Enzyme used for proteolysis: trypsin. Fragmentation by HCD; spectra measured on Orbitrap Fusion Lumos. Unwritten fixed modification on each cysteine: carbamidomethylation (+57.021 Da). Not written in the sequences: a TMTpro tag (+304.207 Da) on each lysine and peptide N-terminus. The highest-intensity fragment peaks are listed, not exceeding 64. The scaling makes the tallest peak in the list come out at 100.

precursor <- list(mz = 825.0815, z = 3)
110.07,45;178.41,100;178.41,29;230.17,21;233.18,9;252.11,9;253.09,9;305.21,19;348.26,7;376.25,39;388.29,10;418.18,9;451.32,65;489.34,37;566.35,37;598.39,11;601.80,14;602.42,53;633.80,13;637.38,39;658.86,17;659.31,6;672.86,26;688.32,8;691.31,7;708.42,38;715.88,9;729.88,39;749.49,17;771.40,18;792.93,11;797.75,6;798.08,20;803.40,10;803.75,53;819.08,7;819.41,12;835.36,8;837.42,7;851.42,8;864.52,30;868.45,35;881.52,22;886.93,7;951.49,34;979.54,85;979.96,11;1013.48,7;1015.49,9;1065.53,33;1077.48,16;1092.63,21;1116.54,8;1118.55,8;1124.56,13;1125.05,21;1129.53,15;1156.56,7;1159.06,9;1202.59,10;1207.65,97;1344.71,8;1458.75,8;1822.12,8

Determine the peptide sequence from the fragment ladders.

In neutral form, the 3+ precursor at m/z 825.0815 has a mass of 2472.223 Da.

y-ion series, C-terminus onward, starting at 19.018 (water plus a proton):
y1 451.32: +432.30 = K(+304.21)
y2 566.35: +115.03 = D
y3 637.38: +71.03 = A
y4 708.42: +71.04 = A
y5 868.45: +160.03 = C(+57.02)
y6 1015.49: +147.04 = M(+15.99)
y7 1129.53: +114.04 = N
From the last y ion to the intact peptide (MH+): 1343.70 = unidentified residues

Reading the b ions from the N-terminus, with a proton (1.007) as the start:
b1 376.25: +375.24 = A with the terminal +304.21
b2 489.34: +113.09 = L/I
b3 602.42: +113.08 = L/I
b4 749.49: +147.07 = F
b5 864.52: +115.03 = D
b6 979.54: +115.02 = D
b7 1092.63: +113.09 = L/I
b8 1207.65: +115.02 = D
b9 1344.71: +137.06 = H
b10 1458.75: +114.04 = N

Match = ALLFDDIDHNM(ox)CAADK, mass (calc.) = 2472.227 Da. Telling L from I takes more than these masses.

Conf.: 0.99
Assignments:
1207.65	b8
979.54	b6
451.32	y1
602.42	b3
803.75	parent-64^3
110.07	Imm-H
729.88	b10^2
376.25	b1
637.38	y3
708.42	y4
566.35	y2
489.34	b2
868.45	y5
951.49	y6-64
1065.53	y7-64
864.52	b5
672.86	b9^2
1092.63	b7
305.21	cleaved tag
749.49	b4
1129.53	y7
601.80	y8-64^2
633.80	y8^2
819.41	parent-17^3
1202.59	y8-64
803.40	b11^2
1015.49	y6
252.11	int. HN
253.09	int. DH
1344.71	b9
851.42	y5-17
1458.75	b10
348.26	a1
819.08	parent-18^3
691.31	y9^2
659.31	y9-64^2